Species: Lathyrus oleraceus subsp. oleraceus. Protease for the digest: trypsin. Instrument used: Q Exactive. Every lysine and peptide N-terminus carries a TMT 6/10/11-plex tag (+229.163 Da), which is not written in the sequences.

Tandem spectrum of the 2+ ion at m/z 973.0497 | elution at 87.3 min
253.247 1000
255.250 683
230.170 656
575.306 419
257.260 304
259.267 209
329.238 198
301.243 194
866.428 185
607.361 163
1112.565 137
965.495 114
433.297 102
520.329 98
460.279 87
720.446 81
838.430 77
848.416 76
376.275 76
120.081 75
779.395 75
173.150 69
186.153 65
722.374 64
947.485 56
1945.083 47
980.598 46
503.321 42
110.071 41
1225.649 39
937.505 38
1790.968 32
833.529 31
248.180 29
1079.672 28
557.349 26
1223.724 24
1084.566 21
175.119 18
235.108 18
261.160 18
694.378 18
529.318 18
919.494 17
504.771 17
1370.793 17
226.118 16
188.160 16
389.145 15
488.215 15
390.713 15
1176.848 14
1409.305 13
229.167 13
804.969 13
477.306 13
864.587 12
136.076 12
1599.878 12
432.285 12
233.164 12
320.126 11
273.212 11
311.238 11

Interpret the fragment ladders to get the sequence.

Precursor record: m/z 973.0497 | charge 2+ | neutral mass 1944.085 Da.

For the y series, read from the C-terminus and start from water plus a proton (19.018):
y1 376.275: +357.257 = K(+229.16)
y2 433.297: +57.022 = G
y3 520.329: +87.032 = S
y4 607.361: +87.032 = S
y5 720.446: +113.085 = L/I
y6 833.529: +113.083 = L/I
y7 980.598: +147.069 = F
y8 1079.672: +99.074 = V
y10 1223.724: +144.052 = a gap that could be G + S
y11 1370.793: +147.069 = F
From the last y ion to the whole peptide (MH+): 574.30 = a stretch that the mass alone does not identify

b series | from N-terminus | start H+ (1.007):
b1 329.238: +328.231 = V with the terminal +229.16
b2 460.279: +131.041 = M
b3 575.306: +115.027 = D
b4 722.374: +147.068 = F
b5 779.395: +57.021 = G
b6 866.428: +87.033 = S
b7 965.495: +99.067 = V
b8 1112.565: +147.070 = F
b9 1225.649: +113.084 = L/I

Peptide matched to the spectrum: VMDFGSVFLLSSGK, computed mass 1944.080 Da. Telling L from I takes more than these masses.

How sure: 0.99
Peak annotations:
* 230.17 = cleaved tag
* 575.31 = b3
* 329.24 = b1
* 301.24 = a1
* 866.43 = b6
* 607.36 = y4
* 1112.57 = b8
* 965.50 = b7
* 433.30 = y2
* 520.33 = y3
* 460.28 = b2
* 720.45 = y5
* 838.43 = a6
* 848.42 = b6-H2O
* 376.28 = y1
* 120.08 = immonium F
* 779.40 = b5
* 722.37 = b4
* 947.49 = b7-H2O
* 1945.08 = precursor
* 980.60 = y7
* 1225.65 = b9
* 937.51 = a7
* 833.53 = y6
* 1079.67 = y8
* 1223.72 = y10
* 1084.57 = a8
* 694.38 = a4
* 1370.79 = y11
* 432.29 = a2
* 320.13 = internal-DFG